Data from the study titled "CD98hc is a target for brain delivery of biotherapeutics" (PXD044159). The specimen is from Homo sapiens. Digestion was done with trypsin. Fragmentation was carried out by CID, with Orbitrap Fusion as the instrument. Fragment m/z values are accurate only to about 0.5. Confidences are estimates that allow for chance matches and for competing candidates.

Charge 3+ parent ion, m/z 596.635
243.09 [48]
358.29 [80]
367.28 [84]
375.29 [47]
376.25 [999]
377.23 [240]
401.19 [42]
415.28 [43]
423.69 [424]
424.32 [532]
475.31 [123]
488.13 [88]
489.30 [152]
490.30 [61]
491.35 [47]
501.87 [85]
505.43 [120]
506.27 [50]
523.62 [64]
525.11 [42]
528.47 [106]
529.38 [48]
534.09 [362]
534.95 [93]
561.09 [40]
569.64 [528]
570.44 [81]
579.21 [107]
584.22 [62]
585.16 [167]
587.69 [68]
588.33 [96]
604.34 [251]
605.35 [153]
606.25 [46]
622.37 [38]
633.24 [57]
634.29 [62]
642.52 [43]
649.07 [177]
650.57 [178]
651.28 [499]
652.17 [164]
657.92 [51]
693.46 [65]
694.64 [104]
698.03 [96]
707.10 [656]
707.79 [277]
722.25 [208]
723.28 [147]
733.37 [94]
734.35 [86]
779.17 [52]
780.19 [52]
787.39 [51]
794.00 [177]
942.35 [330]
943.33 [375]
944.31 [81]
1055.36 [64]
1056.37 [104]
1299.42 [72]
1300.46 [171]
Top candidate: SDPTSYAGYIEDLK(+229.16) (confidence 0.99)
Modified residues: a TMT 6/10/11-plex tag on K14
Elemental formula: C77[13C]4H123N16[15N]O28
Monoisotopic mass: 1786.8828 Da
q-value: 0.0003
Protein: Sodium/potassium-transporting ATPase subunit beta-3 (ATP1B3, P54709)
Measured neutral mass: 1786.883 Da
Ion assignments: 358.29 [y1-H2O or y4-H2O(2+)]; 367.28 [y4(2+)]; 376.25 [y1]; 377.23 [y1 13C]; 401.19 [b4]; 423.69 [y5(2+)]; 488.13 [b5]; 489.30 [y2]; 490.30 [y2 13C]; 505.43 [y6(2+)]; 528.47 [b10(2+)]; 534.09 [y7(2+)]; 569.64 [y8(2+)]; 604.34 [y3]; 633.24 [b6-H2O]; 650.57 [b12(2+) or y9(2+)]; 694.64 [y10(2+)]; 698.03 [b13-H2O(2+)]; 707.10 [b13(2+)]; 722.25 [b7]; 733.37 [y4]; 779.17 [b8]; 942.35 [b9]; 1055.36 [b10]; 1299.42 [b12]